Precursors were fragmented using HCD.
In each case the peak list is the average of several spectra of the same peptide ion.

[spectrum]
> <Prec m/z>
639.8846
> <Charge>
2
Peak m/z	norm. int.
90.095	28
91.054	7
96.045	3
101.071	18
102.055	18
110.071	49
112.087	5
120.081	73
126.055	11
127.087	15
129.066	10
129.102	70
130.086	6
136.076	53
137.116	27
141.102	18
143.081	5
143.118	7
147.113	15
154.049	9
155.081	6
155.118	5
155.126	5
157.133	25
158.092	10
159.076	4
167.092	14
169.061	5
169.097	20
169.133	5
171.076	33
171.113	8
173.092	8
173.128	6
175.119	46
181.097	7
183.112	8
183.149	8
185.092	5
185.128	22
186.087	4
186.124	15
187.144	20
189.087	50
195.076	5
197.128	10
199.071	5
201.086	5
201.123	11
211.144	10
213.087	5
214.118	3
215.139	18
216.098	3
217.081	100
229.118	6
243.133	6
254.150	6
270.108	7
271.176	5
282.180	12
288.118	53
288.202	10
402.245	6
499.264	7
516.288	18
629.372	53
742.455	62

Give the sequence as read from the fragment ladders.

Precursor: m/z 639.8846; charge: 2+; neutral mass: 1277.755 Da.

For the y series, read from the C-terminus and start from water plus a proton (19.018):
y1 175.119: +156.101 = R
y2 288.202: +113.083 = L/I
y3 402.245: +114.043 = N
y4 516.288: +114.043 = N
y5 629.372: +113.084 = L/I
y6 742.455: +113.083 = L/I
Intact peptide (MH+) less the final y ion: 536.31 = an unread stretch

b ladder, read from the N-terminal end, beginning with a proton (1.007):
b2 217.081: +216.074 = perhaps C + L/I, or D + T, or E + S (order unknown)
b3 288.118: +71.037 = A

The complement of y 742.455 lies 249.20 from b 288.118: an unread stretch

These singly charged ions give only part of the sequence: (216.074 Da)A(249.20 Da)LLNNLR. Leu and Ile weigh the same, so both are written L.

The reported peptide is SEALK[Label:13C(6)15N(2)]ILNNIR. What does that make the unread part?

216.074 Da is SE, whose residues add up to 216.075.
249.20 Da is LK[Label:13C(6)15N(2)], whose residues add up to 249.193.
Peptide mass: 1277.755 Da (calculated).

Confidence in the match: 99%
Peaks accounted for:
mz,ion
102.06,immonium E
112.09,immonium R-NH3
158.09,y(1)-NH3
175.12,y(1)
189.09,a(2)
199.07,b(2)-H2O
217.08,b(2)
270.11,b(3)-H2O
271.18,y(2)-NH3
288.12,b(3)
288.20,y(2)
402.25,y(3)
499.26,y(4)-NH3
516.29,y(4)
629.37,y(5)
742.46,y(6)